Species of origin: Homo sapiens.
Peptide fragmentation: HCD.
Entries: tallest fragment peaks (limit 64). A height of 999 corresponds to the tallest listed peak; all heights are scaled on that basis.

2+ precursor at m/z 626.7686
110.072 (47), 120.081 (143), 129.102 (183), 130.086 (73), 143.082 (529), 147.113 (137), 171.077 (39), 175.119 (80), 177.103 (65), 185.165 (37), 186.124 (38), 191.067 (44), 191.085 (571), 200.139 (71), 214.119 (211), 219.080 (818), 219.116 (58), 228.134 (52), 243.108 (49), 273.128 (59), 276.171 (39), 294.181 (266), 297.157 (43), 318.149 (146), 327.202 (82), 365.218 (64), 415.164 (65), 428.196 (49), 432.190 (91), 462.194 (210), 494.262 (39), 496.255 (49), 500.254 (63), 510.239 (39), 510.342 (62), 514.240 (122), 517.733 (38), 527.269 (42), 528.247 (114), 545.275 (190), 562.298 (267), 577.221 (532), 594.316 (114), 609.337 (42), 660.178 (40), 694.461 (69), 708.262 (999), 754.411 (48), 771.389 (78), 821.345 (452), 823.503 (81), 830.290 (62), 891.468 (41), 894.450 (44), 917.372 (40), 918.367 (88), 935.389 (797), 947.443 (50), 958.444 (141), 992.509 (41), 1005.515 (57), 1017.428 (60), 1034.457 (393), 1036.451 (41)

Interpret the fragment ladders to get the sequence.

Precursor: m/z 626.7686; charge: 2+; neutral mass: 1251.523 Da.

Series: y; read from: C-terminus; start: water plus a proton (19.018):
y2 191.067: +172.049 = a gap (could be D + G, in either order)
y4 462.194: +271.127 = a gap (could be D + R, in either order)
y5 577.221: +115.027 = D
y6 708.262: +131.041 = M
y7 821.345: +113.083 = L/I
y8 935.389: +114.044 = N
y9 1034.457: +99.068 = V
Gap from the last y ion to MH+: 218.07 = a gap (could be A + M(+15.99), or M + S, in either order)

b ions read from the N-terminal end; the starting point is a proton (1.007):
b2 219.080: +218.073 = a gap (could be A + M(+15.99), or M + S, in either order)
b3 318.149: +99.069 = V
b4 432.190: +114.041 = N
b5 545.275: +113.085 = L/I
b(n) 947.443: +402.168 = an unassigned stretch
Step from the last b ion to MH+ less water: 287.08 = an unassigned stretch

b 947.443 plus y 462.194 differs from the neutral mass plus two protons by 156.10 = R
b 947.443 plus y 191.067 differs from the neutral mass plus two protons by 115.03 = D

The steps fix [gap 218.073]VNLMDRD[gap 172.049], where a mass stands for residues that they leave open. Mass does not tell L from I, so L stands for either.

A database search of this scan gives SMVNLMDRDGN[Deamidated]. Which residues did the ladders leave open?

Gap 218.073 -> SM (218.073)
Gap 172.049 -> GN[Deamidated] (172.048)
The whole peptide comes to 1251.522 Da, against 1251.523 measured.

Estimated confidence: 99%
Ions assigned: y2 191.067, y4 462.194, y5 577.221, y6 708.262, y7 821.345, y8 935.389, y9 1034.457, y9^2+ 517.733, b2 219.080, b3 318.149, b4 432.190, b5 545.275, b8 947.443, y8-H2O 917.372, y8-NH3 918.367, y9-NH3 1017.428, b4-NH3 415.164, b5-H2O 527.269, b5-NH3 528.247, a2 191.085, internal-VN-CO 186.124, internal-NL-CO 200.139, internal-VN 214.119, internal-NL 228.134, internal-VNL 327.202